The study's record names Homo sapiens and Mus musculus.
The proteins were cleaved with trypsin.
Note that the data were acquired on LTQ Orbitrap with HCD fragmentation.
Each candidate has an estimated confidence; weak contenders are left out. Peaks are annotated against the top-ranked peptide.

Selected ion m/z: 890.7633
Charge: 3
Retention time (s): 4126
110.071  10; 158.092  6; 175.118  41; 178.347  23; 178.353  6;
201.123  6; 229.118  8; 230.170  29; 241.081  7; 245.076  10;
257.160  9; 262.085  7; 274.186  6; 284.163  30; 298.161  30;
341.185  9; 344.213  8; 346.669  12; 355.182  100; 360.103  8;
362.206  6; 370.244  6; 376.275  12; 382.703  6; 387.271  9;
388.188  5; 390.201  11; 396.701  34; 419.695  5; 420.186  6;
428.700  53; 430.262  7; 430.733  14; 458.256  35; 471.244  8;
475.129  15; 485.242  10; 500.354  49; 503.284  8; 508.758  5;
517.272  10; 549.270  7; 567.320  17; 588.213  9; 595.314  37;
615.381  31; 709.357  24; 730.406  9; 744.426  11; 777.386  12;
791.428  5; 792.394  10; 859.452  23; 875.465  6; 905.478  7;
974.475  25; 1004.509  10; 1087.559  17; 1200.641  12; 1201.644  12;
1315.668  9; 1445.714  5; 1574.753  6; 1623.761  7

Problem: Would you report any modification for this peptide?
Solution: Yes. Modification(s): a TMT 6/10/11-plex tag on the N-terminus and oxidation on M5.

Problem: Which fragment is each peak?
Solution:
y1 +R	175.12
y2 +V	274.19
y3 +L	387.27
y4 +I	500.35
y5 +D	615.38
y6 +D	730.41
y7 +E	859.45
y8 +D	974.48
y9 +I	1087.56
y10 +L	1200.64
y11 +D	1315.67
b1 +[TMT6plex]-N	344.21
b2 +N	458.26
b3 +H	595.31
b3++	298.16
b4 +N	709.36
b4++	355.18
b5++ +M[Oxidation]	428.70
b6++ +L	485.24
b7++ +Q	549.27
y1-NH3	158.09
y2-NH3	257.16
y3-NH3	370.24
b4-NH3++	346.67
b5-CH4SO	792.39
b5-H2O++	419.70
b5-NH3++	420.19
b6-CH4SO	905.48
a2	430.26
a3	567.32
int(DL-CO)	201.12
int(DL)	229.12
int(ED)	245.08
int(NM[Oxidation])	262.09
int(DED)	360.10
int(EDLI)	471.24
int(DEDD)	475.13
H immonium	110.07
tag ion	230.17
y10 13C	1201.64

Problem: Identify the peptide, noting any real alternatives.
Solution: [TMT6plex]-NNHNM[Oxidation]LQEEDLIDEDDILVR (very high)

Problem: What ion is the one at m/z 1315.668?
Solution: That's y11 at m/z 1315.668, in other words the last 11 residues (DLIDEDDILVR), charge 1+.

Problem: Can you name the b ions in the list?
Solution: b1, b2, b3, b4, b5, b6 and b7.

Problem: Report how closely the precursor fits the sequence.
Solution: That is an error of -4.7 ppm, since the calculated m/z is 890.7675.